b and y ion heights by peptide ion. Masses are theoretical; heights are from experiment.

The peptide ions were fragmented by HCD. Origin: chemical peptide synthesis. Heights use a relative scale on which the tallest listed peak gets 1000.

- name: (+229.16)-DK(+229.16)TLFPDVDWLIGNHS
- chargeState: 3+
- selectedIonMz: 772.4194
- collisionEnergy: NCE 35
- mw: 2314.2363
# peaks
> [243.109,220] y2+
> [345.197,60] b1+
> [351.731,20] b2++
> [357.152,40] y3+
> [402.255,80] b3++
> [414.173,140] y4+
> [458.797,260] b4++
> [527.257,100] y5+
> [532.331,410] b5++
> [580.858,20] b6++
> [638.371,360] b7++
> [640.341,30] y6+
> [687.905,90] b8++
> [745.419,1000] b9++
> [803.503,20] b3+
> [826.421,50] y7+
> [838.458,310] b10++
> [895.000,210] b11++
> [916.587,50] b4+
> [941.448,20] y8+
> [951.542,40] b12++
> [980.053,20] b13++
> [1037.075,20] b14++
> [1040.516,20] y9+
> [1063.655,80] b5+
> [1252.596,40] y11+
> [1489.830,30] b9+

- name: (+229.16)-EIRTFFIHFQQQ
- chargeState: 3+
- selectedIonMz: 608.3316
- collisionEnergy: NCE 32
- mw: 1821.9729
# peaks
> [147.076,340] y1+
> [275.135,170] y2+
> [314.703,40] b3++
> [359.213,110] b1+
> [403.194,40] y3+
> [438.761,10] b5++
> [512.295,130] b6++
> [550.262,10] y4+
> [568.837,400] b7++
> [637.366,1000] b8++
> [687.321,30] y5+
> [710.901,330] b9++
> [774.930,320] b10++
> [838.959,60] b11++
> [1023.582,20] b6+
> [1136.667,70] b7+

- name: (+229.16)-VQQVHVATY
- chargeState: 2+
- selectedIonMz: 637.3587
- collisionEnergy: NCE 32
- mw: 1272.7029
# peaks
> [182.081,10] y1+
> [283.129,40] y2+
> [329.239,10] b1+
> [411.245,1000] b5++
> [457.297,30] b2+
> [460.779,280] b6++
> [496.298,230] b7++
> [546.822,50] b8++
> [585.356,160] b3+
> [590.293,20] y5+
> [684.424,400] b4+
> [821.483,90] b5+
> [920.552,10] b6+

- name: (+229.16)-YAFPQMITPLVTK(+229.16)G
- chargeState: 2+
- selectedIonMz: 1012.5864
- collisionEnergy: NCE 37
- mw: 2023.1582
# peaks
> [393.234,500] b1+
> [433.297,170] y2+
> [464.271,1000] b2+
> [534.345,320] y3+
> [611.339,830] b3+
> [633.413,170] y4+
> [746.497,30] y5+
> [836.450,180] b5+
> [843.550,580] y6+
> [944.598,210] y7+
> [967.491,170] b6+
> [1057.682,70] y8+
> [1080.575,80] b7+
> [1181.623,90] b8+
> [1188.722,40] y9+
> [1413.834,110] y11+

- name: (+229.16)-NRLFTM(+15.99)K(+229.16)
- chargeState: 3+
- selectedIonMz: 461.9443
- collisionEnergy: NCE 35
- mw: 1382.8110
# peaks
> [250.661,712] b2++
> [262.159,30] y2++
> [307.203,106] b3++
> [312.683,76] y3++
> [344.213,151] b1+
> [376.276,1000] y1+
> [380.737,151] b4++
> [431.261,167] b5++
> [500.314,61] b2+
> [504.779,76] b6++
> [520.810,30] y6++
> [523.311,242] y2+
> [624.359,212] y3+
> [760.467,45] b4+
> [771.427,76] y4+
> [861.514,45] b5+
> [884.511,15] y5+

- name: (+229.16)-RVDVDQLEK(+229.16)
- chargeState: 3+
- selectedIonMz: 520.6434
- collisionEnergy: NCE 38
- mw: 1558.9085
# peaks
> [193.639,30] b1++
> [300.687,610] b3++
> [350.221,30] b4++
> [376.276,700] y1+
> [407.735,1000] b5++
> [471.764,220] b6++
> [505.318,500] y2+
> [528.306,70] b7++
> [592.827,100] b8++
> [600.367,90] b3+
> [618.402,230] y3+
> [699.435,30] b4+
> [746.461,220] y4+
> [814.462,100] b5+
> [942.521,50] b6+
> [960.556,70] y6+

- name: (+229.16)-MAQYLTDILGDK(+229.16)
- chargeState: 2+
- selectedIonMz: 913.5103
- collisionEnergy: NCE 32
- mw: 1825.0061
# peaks
> [361.211,380] b1+
> [376.276,1000] y1+
> [432.248,330] b2+
> [491.303,100] y2+
> [548.324,440] y3+
> [560.306,460] b3+
> [661.408,310] y4+
> [723.370,410] b4+
> [774.492,500] y5+
> [836.454,370] b5+
> [889.519,190] y6+
> [937.501,150] b6+
> [990.567,350] y7+
> [1052.528,620] b7+
> [1103.651,240] y8+
> [1165.612,250] b8+
> [1266.714,220] y9+
> [1278.697,190] b9+
> [1335.718,40] b10+
> [1394.773,110] y10+
> [1450.745,330] b11+
> [1465.810,180] y11+

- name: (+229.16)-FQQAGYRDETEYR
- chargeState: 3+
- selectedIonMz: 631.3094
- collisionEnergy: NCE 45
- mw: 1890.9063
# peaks
> [175.119,840] y1+
> [338.182,1000] y2+
> [377.239,450] b1+
> [467.225,60] y3+
> [484.725,10] y7++
> [505.297,550] b2+
> [540.793,30] b7++
> [568.273,190] y4+
> [598.307,110] b8++
> [630.286,20] y10++
> [633.356,340] b3+
> [662.828,100] b9++
> [694.315,30] y11++
> [697.315,260] y5+
> [704.393,140] b4+
> [713.352,40] b10++
> [761.414,220] b5+
> [777.873,40] b11++
> [812.342,210] y6+
> [859.405,20] b12++
> [924.478,60] b6+

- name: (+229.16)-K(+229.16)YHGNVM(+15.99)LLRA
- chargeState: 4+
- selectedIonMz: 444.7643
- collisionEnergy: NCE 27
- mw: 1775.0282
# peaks
> [236.666,10] y4++
> [246.156,40] y2+
> [296.522,60] b3+++
> [310.183,40] y5++
> [315.529,90] b4+++
> [353.543,540] b5+++
> [359.240,180] y3+
> [359.718,80] y6++
> [375.749,60] b2++
> [386.566,220] b6+++
> [435.578,160] b7+++
> [444.279,1000] b3++
> [472.324,440] y4+
> [472.790,150] b4++
> [529.811,620] b5++
> [579.345,180] b6++
> [619.360,230] y5+
> [652.863,50] b7++
> [718.428,50] y6+
> [832.471,10] y7+

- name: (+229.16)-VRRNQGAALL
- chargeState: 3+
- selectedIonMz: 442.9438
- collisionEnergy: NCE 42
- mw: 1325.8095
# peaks
> [132.102,444] y1+
> [245.186,67] y2+
> [321.224,44] b3++
> [329.239,33] b1+
> [378.246,167] b4++
> [387.260,11] y4+
> [442.275,100] b5++
> [470.786,633] b6++
> [506.304,1000] b7++
> [541.823,344] b8++
> [940.564,22] b6+
> [1011.601,33] b7+

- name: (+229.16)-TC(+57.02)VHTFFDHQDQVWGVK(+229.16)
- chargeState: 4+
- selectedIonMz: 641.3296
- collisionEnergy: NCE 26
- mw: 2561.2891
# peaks
> [359.726,120] y4++
> [364.192,90] b4++
> [376.276,300] y1+
> [409.260,10] y5++
> [414.715,60] b5++
> [475.344,170] y2+
> [488.250,10] b6++
> [501.573,80] b10+++
> [532.366,840] y3+
> [539.915,240] b11+++
> [582.602,1000] b12+++
> [590.317,40] b3+
> [615.624,460] b13+++
> [619.297,60] b8++
> [677.651,170] b14+++
> [687.827,80] b9++
> [696.658,180] b15+++
> [718.445,730] y4+
> [727.376,20] b4+
> [751.856,60] b10++
> [809.370,150] b11++
> [817.513,100] y5+
> [828.424,10] b5+
> [867.944,30] y12++
> [873.399,410] b12++
> [918.468,60] y13++
> [922.933,440] b13++
> [945.572,20] y6+
> [1015.973,20] b14++
> [1044.483,50] b15++
> [1060.599,20] y7+
> [1237.587,20] b8+

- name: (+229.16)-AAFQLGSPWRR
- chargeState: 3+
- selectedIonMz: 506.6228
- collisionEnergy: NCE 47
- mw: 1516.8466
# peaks
> [175.119,570] y1+
> [301.207,400] b1+
> [307.680,70] y4++
> [331.220,20] y2+
> [351.196,10] y5++
> [372.244,1000] b2+
> [379.706,20] y6++
> [500.278,70] y8++
> [519.313,410] b3+
> [614.352,20] y4+
> [647.371,150] b4+
> [758.406,20] y6+
> [760.456,10] b5+
> [817.477,10] b6+